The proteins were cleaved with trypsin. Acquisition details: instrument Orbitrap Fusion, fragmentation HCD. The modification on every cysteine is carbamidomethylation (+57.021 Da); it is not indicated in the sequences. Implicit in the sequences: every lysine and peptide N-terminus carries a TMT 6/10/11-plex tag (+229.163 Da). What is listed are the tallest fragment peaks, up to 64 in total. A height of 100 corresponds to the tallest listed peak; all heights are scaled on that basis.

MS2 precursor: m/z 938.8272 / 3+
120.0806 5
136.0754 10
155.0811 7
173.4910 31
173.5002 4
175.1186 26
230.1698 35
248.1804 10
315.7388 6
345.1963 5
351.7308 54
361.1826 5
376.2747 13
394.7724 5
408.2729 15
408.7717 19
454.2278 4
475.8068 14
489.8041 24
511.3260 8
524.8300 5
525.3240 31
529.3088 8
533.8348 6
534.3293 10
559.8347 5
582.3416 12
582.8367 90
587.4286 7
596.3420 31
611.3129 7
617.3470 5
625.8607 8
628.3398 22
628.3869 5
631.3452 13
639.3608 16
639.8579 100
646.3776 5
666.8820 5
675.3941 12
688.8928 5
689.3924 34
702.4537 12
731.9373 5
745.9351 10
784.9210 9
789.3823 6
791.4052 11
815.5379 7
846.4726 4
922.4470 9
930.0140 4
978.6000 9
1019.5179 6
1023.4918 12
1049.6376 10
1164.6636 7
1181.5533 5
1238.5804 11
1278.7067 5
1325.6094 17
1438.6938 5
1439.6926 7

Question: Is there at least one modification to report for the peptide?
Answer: None.

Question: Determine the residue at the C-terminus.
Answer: Arginine, R.

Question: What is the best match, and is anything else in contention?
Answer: KDLYANNVLSGGTTMYPGIADR
Est. probability: 90%

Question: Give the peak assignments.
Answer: 136.0754 [imm(Y)], 175.1186 [y1], 230.1698 [cleaved tag], 351.7308 [b2++], 361.1826 [y3], 408.2729 [b3++], 454.2278 [internal PGIAD], 489.8041 [b4++], 525.3240 [b5++], 582.3416 [b6++], 587.4286 [b1], 611.3129 [y6-NH3], 628.3398 [y6], 639.3608 [b7++], 688.8928 [b8++], 702.4537 [b2], 791.4052 [y7], 815.5379 [b3], 922.4470 [y8], 978.6000 [b4], 1023.4918 [y9], 1049.6376 [b5], 1181.5533 [y11], 1238.5804 [y12], 1325.6094 [y13], 1438.6938 [y14], 1439.6926 [y14 isotope]

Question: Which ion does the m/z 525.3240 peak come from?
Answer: Ion b5++ is the peak at m/z 525.3240: the first 5 residues (KDLYA), charge 2+.

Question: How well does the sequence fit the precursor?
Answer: Error in ppm: -6.7 (calculated m/z 938.8335).

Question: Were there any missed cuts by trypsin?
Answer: Uncut after K1; total 1.

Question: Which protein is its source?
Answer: Actin alpha cardiac muscle 1 (ACTC1, A0A4X1UMF3), residues 347 to 368; the same sequence is also encoded elsewhere (other genes: 15).